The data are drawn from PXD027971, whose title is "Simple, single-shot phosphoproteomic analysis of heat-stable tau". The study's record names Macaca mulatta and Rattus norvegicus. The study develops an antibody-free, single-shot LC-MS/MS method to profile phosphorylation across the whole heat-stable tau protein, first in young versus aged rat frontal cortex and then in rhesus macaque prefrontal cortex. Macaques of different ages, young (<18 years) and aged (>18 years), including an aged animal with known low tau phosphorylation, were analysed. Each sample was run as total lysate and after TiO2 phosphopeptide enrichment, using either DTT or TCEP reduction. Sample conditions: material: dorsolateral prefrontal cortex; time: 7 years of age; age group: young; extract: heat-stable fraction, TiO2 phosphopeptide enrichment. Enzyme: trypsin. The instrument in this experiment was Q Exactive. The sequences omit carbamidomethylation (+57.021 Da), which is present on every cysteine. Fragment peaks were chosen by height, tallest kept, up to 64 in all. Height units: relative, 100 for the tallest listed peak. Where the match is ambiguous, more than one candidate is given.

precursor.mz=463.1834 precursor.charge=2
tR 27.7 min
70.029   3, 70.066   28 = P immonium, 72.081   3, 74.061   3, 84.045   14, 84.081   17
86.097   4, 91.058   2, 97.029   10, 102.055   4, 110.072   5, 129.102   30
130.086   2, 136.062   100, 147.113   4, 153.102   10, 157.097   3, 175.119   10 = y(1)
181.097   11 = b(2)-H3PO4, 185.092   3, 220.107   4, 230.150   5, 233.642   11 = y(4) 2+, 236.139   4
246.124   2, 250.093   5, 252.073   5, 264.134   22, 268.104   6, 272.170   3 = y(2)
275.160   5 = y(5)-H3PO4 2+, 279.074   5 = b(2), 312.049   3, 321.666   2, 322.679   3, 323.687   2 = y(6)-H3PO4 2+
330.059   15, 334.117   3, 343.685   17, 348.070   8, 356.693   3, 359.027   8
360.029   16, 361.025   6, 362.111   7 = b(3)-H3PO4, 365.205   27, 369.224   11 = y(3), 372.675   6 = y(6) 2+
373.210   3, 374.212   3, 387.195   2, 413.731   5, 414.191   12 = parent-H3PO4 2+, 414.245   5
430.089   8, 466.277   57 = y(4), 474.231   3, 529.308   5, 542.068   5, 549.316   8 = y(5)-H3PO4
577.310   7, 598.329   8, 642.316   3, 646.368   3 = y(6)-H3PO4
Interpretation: T[+79.9663]PT[+79.9663]PPPR - 99%
Molecular formula: C34H58N10O16P2; Calculated mass: 924.3508 Da; Intensity explained: 29%; Bonds covered: 6 of 6; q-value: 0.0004; Observed mass: 924.352 Da; Stretches of unproven order: none